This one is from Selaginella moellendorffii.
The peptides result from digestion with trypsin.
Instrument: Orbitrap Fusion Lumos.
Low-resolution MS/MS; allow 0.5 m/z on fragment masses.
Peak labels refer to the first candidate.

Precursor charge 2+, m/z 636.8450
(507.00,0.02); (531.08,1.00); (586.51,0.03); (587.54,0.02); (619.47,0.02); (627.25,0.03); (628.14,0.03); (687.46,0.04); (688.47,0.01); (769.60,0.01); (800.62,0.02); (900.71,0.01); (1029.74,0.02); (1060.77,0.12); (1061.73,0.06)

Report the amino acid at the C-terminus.
Lysine (K)

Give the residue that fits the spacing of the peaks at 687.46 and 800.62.
For a gap of 113.16, the match is leucine or isoleucine (L/I), with residue mass 113.08.

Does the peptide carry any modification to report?
No reportable modification.

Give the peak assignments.
y9++ (531.08) | b5 (586.51) | y6 (687.46) | y6 isotope (688.47) | y7 (800.62) | b8 (900.71) | b9 (1029.74) | y9 (1060.77) | y9 isotope (1061.73)

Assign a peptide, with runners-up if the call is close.
  VLPYLGQEEPK (confident, 99%)

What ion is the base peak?
m/z 531.08 represents y9++, namely the last 9 residues (PYLGQEEPK), charge 2+.

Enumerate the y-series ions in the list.
y6, y7 and y9.

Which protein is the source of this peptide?
etheroleic acid synthase (CYP74K3, D8S631), residues 106 to 116.

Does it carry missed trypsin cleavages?
Missed cleavages: none.